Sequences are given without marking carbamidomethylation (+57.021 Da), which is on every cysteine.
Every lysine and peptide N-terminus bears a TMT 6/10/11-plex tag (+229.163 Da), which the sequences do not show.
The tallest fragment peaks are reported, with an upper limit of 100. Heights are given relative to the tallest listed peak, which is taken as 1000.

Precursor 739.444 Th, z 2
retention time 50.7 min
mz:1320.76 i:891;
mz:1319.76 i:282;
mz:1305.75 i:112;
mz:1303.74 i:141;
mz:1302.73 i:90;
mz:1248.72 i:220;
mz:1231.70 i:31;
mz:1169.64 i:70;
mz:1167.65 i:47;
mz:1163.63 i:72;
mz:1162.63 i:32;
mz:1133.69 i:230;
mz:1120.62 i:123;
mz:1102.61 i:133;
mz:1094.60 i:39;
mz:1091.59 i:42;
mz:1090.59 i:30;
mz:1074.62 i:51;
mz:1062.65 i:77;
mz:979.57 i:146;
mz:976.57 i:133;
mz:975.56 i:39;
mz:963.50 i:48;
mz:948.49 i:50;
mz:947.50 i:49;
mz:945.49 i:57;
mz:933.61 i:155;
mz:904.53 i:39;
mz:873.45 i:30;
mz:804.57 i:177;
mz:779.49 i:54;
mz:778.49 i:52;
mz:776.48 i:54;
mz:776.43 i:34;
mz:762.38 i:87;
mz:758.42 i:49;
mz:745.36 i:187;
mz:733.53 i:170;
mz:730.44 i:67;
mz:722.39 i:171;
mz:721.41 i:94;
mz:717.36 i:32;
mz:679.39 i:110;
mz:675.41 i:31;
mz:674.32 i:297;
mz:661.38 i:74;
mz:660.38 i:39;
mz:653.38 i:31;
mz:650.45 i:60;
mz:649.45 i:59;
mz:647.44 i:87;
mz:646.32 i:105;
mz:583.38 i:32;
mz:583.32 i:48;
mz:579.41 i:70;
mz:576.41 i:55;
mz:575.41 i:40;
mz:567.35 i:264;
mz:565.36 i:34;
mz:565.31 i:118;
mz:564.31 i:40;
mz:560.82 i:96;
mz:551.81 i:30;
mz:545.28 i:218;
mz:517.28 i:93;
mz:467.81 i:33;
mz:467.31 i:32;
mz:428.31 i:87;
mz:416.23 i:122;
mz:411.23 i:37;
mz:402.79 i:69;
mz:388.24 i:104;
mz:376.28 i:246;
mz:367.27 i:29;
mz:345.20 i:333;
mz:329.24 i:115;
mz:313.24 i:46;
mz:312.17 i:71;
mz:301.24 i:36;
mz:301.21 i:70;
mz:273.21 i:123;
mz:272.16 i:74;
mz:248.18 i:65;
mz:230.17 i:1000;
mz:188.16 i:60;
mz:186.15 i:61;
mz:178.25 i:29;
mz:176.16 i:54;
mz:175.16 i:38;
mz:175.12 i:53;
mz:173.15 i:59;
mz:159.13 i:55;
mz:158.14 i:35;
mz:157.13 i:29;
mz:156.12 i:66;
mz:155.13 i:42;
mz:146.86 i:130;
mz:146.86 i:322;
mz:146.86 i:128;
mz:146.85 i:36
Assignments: [(376.28, "y1"), (733.53, "y2"), (804.57, "y3"), (933.61, "y4"), (467.31, "y4++"), (1062.65, "y5"), (1133.69, "y6"), (567.35, "y6++"), (345.20, "b1"), (416.23, "b2"), (545.28, "b3"), (674.32, "b4"), (745.36, "b5"), (1102.61, "b6"), (551.81, "b6++"), (388.24, "a2"), (517.28, "a3"), (646.32, "a4"), (717.36, "a5"), (1074.62, "a6"), (730.44, "precursor-H2O++"), (230.17, "tag ion"), (467.81, "y4++ M+1")]
Match: DAEEAKK [confident]
Modified residues: only the fixed ones | Molecular formula: C56[13C]12H115N12[15N]3O20 | Calculated mass: 1476.8756 Da | Bonds covered: 6 of 6 | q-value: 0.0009 | Protein match: Alpha-1-antiproteinase (SERPINA1, P34955) | Residues: 171-177 | Organism: Bos taurus | Observed mass: 1476.873 Da

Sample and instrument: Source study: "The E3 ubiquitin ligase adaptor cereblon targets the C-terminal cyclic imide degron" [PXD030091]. Species in the dataset: Homo sapiens and Bos taurus. Conditions of this sample: strain: MM.1S; material: cells. Digestion: trypsin. Fragmentation: HCD; instrument: Orbitrap Fusion Lumos.